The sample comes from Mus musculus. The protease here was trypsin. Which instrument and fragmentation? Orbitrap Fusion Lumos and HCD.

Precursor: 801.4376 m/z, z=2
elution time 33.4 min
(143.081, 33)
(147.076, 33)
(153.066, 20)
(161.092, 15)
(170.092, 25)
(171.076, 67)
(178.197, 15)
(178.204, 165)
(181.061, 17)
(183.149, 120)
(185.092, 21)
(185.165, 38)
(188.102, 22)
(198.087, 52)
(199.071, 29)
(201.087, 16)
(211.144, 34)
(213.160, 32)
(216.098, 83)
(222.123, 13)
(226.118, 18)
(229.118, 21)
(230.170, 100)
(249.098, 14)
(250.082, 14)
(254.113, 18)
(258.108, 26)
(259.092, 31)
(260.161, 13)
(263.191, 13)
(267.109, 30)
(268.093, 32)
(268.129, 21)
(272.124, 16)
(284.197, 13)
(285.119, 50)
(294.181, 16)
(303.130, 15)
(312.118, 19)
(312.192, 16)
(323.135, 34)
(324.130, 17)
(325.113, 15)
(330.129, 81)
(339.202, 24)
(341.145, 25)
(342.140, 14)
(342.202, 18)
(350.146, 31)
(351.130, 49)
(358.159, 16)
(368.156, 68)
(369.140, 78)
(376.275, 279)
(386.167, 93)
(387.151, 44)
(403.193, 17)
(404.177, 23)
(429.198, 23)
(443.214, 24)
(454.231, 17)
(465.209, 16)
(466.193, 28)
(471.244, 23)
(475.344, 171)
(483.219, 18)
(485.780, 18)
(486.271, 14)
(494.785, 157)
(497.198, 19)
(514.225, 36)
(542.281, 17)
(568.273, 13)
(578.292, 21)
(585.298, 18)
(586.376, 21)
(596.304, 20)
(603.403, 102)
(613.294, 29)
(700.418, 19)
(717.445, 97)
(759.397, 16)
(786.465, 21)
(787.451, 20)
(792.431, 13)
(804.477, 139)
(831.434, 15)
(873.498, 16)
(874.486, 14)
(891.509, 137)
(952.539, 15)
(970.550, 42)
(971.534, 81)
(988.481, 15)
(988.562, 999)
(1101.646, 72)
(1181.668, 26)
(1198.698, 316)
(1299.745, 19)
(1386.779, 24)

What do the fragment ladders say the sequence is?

Neutral mass 1600.861 Da (precursor m/z 801.4376, 2+).

From the C-terminus, the y series, with water plus one proton (19.018) as its origin:
y1 376.275: +357.257 = K(+229.16)
y2 475.344: +99.069 = V
y3 603.403: +128.059 = Q
y4 717.445: +114.042 = N
y5 804.477: +87.032 = S
y6 891.509: +87.032 = S
y7 988.562: +97.053 = P
y8 1101.646: +113.084 = L/I
y9 1198.698: +97.052 = P
y10 1299.745: +101.047 = T
y11 1386.779: +87.034 = S
From the last y ion to the whole peptide (MH+): 215.09 = possibly N + T, or Q + S

With a proton (1.007) as the starting point, the b ladder from the N-terminus reads:
b2 216.098: +215.091 = possibly N + T, or Q + S
b3 303.130: +87.032 = S
b4 404.177: +101.047 = T

So far the sequence reads (215.091 Da)STPLPSSNQVK[TMT6plex], with masses in place of the unread parts. Leu and Ile weigh the same, so both are written L.

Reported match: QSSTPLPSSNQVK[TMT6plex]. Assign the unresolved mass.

QS weighs 215.091, for the gap of 215.091.
Calculated mass 1600.862 Da; observed 1600.861 Da.

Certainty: 0.99
Labelled peaks:
m/z 183.149: internal PL-CO
m/z 185.092: internal PS
m/z 188.102: a2
m/z 198.087: b2-H2O
m/z 199.071: b2-NH3
m/z 211.144: internal PL
m/z 216.098: b2
m/z 230.170: cleaved tag
m/z 254.113: internal PSS-H2O
m/z 272.124: internal PSS
m/z 285.119: b3-H2O
m/z 294.181: internal TPL-H2O
m/z 303.130: b3
m/z 312.192: internal TPL
m/z 376.275: y1
m/z 386.167: b4-H2O
m/z 387.151: b4-NH3
m/z 404.177: b4
m/z 475.344: y2
m/z 483.219: b5-H2O
m/z 485.780: y7-H2O^2
m/z 486.271: y7-NH3^2
m/z 494.785: y7^2
m/z 514.225: internal PSSNQ
m/z 586.376: y3-NH3
m/z 596.304: b6-H2O
m/z 603.403: y3
m/z 613.294: internal PSSNQV
m/z 700.418: y4-NH3
m/z 717.445: y4
m/z 786.465: y5-H2O
m/z 787.451: y5-NH3
m/z 792.431: prec-H2O^2
m/z 804.477: y5
m/z 873.498: y6-H2O
m/z 874.486: y6-NH3
m/z 891.509: y6
m/z 970.550: y7-H2O
m/z 971.534: y7-NH3
m/z 988.562: y7
m/z 1101.646: y8
m/z 1181.668: y9-NH3
m/z 1198.698: y9
m/z 1299.745: y10
m/z 1386.779: y11